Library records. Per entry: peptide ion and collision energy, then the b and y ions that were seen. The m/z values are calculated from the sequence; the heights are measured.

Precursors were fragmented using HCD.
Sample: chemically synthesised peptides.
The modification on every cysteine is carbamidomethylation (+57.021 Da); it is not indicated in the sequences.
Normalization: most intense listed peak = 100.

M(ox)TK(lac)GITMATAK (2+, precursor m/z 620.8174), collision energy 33
```text
792.43 -- 100 <y8>
622.32 -- 47 <y6>
147.11 -- 45 <y1>
992.54 -- 41 <y9>
218.15 -- 29 <y2>
521.28 -- 17 <y5>
319.20 -- 17 <y3>
735.41 -- 14 <y7>
449.21 -- 14 <b3>
390.23 -- 14 <y4>
1093.59 -- 13 <y10>
249.09 -- 11 <b2>
496.78 -- 6 <y9++>
720.36 -- 5 <b6>
547.30 -- 5 <y10++>
506.23 -- 4 <b4>
```

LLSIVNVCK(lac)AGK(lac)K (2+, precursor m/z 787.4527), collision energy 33
```text
227.18 -- 100 <b2>
314.21 -- 88 <b3>
147.11 -- 55 <y1>
404.25 -- 54 <y3>
675.40 -- 46 <y5>
475.29 -- 45 <y4>
347.23 -- 25 <y2>
```

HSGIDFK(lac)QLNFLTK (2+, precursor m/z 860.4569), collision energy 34
```text
225.10 -- 100 <b2>
248.16 -- 68 <y2>
147.11 -- 58 <y1>
985.47 -- 45 <b8>
1212.60 -- 37 <b10>
857.42 -- 34 <b7>
1359.67 -- 33 <b11>
510.23 -- 33 <b5>
622.36 -- 28 <y5>
680.34 -- 27 <b11++>
361.24 -- 27 <y3>
657.30 -- 25 <b6>
1210.68 -- 24 <y9>
1098.56 -- 24 <b9>
1325.71 -- 23 <y10>
395.20 -- 22 <b4>
1495.82 -- 22 <y12>
1582.85 -- 22 <y13>
508.31 -- 21 <y4>
735.44 -- 19 <y6>
863.50 -- 17 <y7>
282.12 -- 15 <b3>
1472.75 -- 14 <b12>
429.21 -- 12 <b7++>
1063.61 -- 11 <y8>
549.78 -- 11 <b9++>
```

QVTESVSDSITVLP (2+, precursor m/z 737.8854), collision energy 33
```text
116.07 -- 100 <y1>
229.15 -- 77 <y2>
228.13 -- 44 <b2>
933.42 -- 41 <b9>
846.38 -- 36 <b8>
644.33 -- 32 <b6>
1046.50 -- 18 <b10>
731.36 -- 15 <b7>
545.26 -- 14 <b5>
329.18 -- 11 <b3>
1246.62 -- 9 <b12>
1147.55 -- 7 <b11>
```

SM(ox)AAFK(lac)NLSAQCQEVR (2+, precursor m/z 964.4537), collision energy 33
```text
306.11 -- 100 <b3>
235.07 -- 68 <b2>
175.12 -- 60 <y1>
377.15 -- 54 <b4>
524.22 -- 22 <b5>
274.19 -- 17 <y2>
531.29 -- 14 <y4>
951.46 -- 11 <b8>
```

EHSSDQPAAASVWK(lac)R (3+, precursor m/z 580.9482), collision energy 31
```text
175.12 -- 100 <y1>
684.26 -- 74 <b6>
561.31 -- 50 <y3>
889.49 -- 39 <y7>
818.45 -- 38 <y6>
391.16 -- 37 <b7++>
747.41 -- 36 <y5>
426.68 -- 30 <b8++>
852.35 -- 18 <b8>
267.11 -- 16 <b2>
556.20 -- 15 <b5>
462.20 -- 15 <b9++>
375.24 -- 12 <y2>
342.63 -- 12 <b6++>
960.53 -- 7 <y8>
330.70 -- 7 <y4++>
354.14 -- 6 <b3>
1057.58 -- 6 <y9>
497.71 -- 5 <b10++>
923.39 -- 4 <b9>
694.35 -- 4 <y12++>
1081.45 -- 3 <b11>
278.60 -- 3 <b5++>
281.16 -- 3 <y3++>
374.21 -- 2 <y5++>
445.25 -- 2 <y7++>
994.42 -- 2 <b10>
806.40 -- 1 <y14++>
781.31 -- 1 <b7>
1180.52 -- 1 <b12>
```

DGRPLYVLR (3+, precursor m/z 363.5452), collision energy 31
```text
387.27 -- 100 <y3>
539.29 -- 72 <b5>
288.20 -- 63 <y2>
175.12 -- 48 <y1>
550.33 -- 34 <y4>
329.16 -- 30 <b3>
702.36 -- 16 <b6>
426.21 -- 15 <b4>
487.30 -- 10 <y8++>
270.15 -- 8 <b5++>
275.67 -- 8 <y4++>
801.43 -- 6 <b7>
401.22 -- 5 <b7++>
458.79 -- 4 <y7++>
663.42 -- 3 <y5>
380.74 -- 2 <y6++>
351.68 -- 2 <b6++>
194.14 -- 1 <y3++>
760.47 -- 1 <y6>
457.76 -- 1 <b8++>
144.61 -- 1 <y2++>
165.08 -- 1 <b3++>
```

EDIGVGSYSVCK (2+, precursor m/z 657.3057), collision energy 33
```text
800.36 -- 100 <y7>
956.45 -- 65 <y9>
307.14 -- 54 <y2>
245.08 -- 49 <b2>
493.24 -- 21 <y4>
899.43 -- 19 <y8>
743.34 -- 14 <y6>
147.11 -- 13 <y1>
406.21 -- 13 <y3>
656.31 -- 11 <y5>
415.18 -- 8 <b4>
1069.53 -- 8 <y10>
358.16 -- 3 <b3>
514.25 -- 2 <b5>
1184.56 -- 1 <y11>
```

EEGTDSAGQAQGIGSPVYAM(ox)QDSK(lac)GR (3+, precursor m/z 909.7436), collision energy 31
```text
1143.51 -- 100 <y9>
519.29 -- 86 <y4>
670.32 -- 81 <y11++>
175.12 -- 80 <y1>
980.45 -- 63 <y8>
762.37 -- 52 <y6>
1339.63 -- 51 <y11>
634.32 -- 48 <y5>
232.14 -- 40 <y2>
572.26 -- 32 <y9++>
1483.68 -- 28 <y13>
946.37 -- 27 <b10>
875.34 -- 27 <b9>
1301.56 -- 27 <b14>
1131.45 -- 23 <b12>
259.09 -- 21 <b2>
455.21 -- 17 <y7++>
690.26 -- 16 <b7>
417.16 -- 16 <b4>
432.26 -- 13 <y3>
316.11 -- 11 <b3>
827.40 -- 10 <y15++>
1242.58 -- 8 <y10>
1244.54 -- 8 <b13>
747.28 -- 7 <b8>
1388.59 -- 7 <b15>
1653.79 -- 7 <y15>
619.22 -- 3 <b6>
1019.49 -- 1 <y19++>
1074.43 -- 1 <b11>
```

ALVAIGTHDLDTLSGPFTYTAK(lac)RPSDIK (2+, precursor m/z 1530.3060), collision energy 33
```text
284.20 -- 100 <b3>
355.23 -- 87 <b4>
1106.58 -- 64 <b11>
878.47 -- 49 <b9>
1739.90 -- 46 <y15>
1400.71 -- 45 <b26++>
185.13 -- 45 <b2>
1652.86 -- 33 <y14>
```